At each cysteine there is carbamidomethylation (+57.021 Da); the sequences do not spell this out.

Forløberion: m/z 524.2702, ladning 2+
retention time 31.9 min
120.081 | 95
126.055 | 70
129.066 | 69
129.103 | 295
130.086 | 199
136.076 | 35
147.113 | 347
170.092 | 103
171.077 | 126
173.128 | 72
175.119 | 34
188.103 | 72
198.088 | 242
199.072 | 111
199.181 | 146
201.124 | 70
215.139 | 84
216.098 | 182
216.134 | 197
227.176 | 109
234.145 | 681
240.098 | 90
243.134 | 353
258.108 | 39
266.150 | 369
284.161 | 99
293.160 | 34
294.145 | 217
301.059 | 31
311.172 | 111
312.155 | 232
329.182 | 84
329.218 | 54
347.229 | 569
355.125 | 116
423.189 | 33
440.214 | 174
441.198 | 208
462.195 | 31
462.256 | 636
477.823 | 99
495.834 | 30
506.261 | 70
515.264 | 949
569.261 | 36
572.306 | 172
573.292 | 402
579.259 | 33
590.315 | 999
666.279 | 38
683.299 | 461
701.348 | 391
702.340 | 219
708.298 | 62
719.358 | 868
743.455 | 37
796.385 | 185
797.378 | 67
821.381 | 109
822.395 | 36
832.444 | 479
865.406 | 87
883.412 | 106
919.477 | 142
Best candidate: QSLEQDLSK
Estimated confidence: 99%
PTMs: none
Elemental formula: C43H74N12O18
Share of listed intensity explained: 80%
Protein: Mediator of RNA polymerase II transcription subunit 1 (MED1, Q15648)
Neutral mass: 1046.526 Da
Stretches of unproven order: none
Labelled peaks:
120.081 | 95 ?
126.055 | 70 ?
129.066 | 69 ?
129.103 | 295 y1-H2O
130.086 | 199 y1-NH3
136.076 | 35 ?
147.113 | 347 y1
170.092 | 103 ?
171.077 | 126 ?
173.128 | 72 int(SL-CO)
175.119 | 34 ?
188.103 | 72 a2
198.088 | 242 b2-H2O
199.072 | 111 b2-NH3
199.181 | 146 ?
201.124 | 70 int(SL)
215.139 | 84 int(LE-CO)
216.098 | 182 b2
216.134 | 197 y2-H2O
227.176 | 109 ?
234.145 | 681 y2
240.098 | 90 int(EQ-H2O)
243.134 | 353 int(LE)
258.108 | 39 int(EQ)
266.150 | 369 ?
284.161 | 99 ?
293.160 | 34 ?
294.145 | 217 ?
301.059 | 31 ?
311.172 | 111 b3-H2O
312.155 | 232 b3-NH3
329.182 | 84 b3
329.218 | 54 y3-H2O
347.229 | 569 y3
355.125 | 116 ?
423.189 | 33 ?
440.214 | 174 b4-H2O
441.198 | 208 b4-NH3
462.195 | 31 ?
462.256 | 636 y4
477.823 | 99 ?
495.834 | 30 ?
506.261 | 70 ?
515.264 | 949 parent-H2O++
569.261 | 36 b5-NH3
572.306 | 172 y5-H2O
573.292 | 402 y5-NH3
579.259 | 33 ?
590.315 | 999 y5
666.279 | 38 ?
683.299 | 461 b6-H2O
701.348 | 391 y6-H2O
702.340 | 219 ?
708.298 | 62 ?
719.358 | 868 y6
743.455 | 37 ?
796.385 | 185 b7-H2O
797.378 | 67 ?
821.381 | 109 ?
822.395 | 36 ?
832.444 | 479 y7
865.406 | 87 ?
883.412 | 106 b8-H2O
919.477 | 142 y8

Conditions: Organism(s): Homo sapiens. Method used for fragmentation: HCD.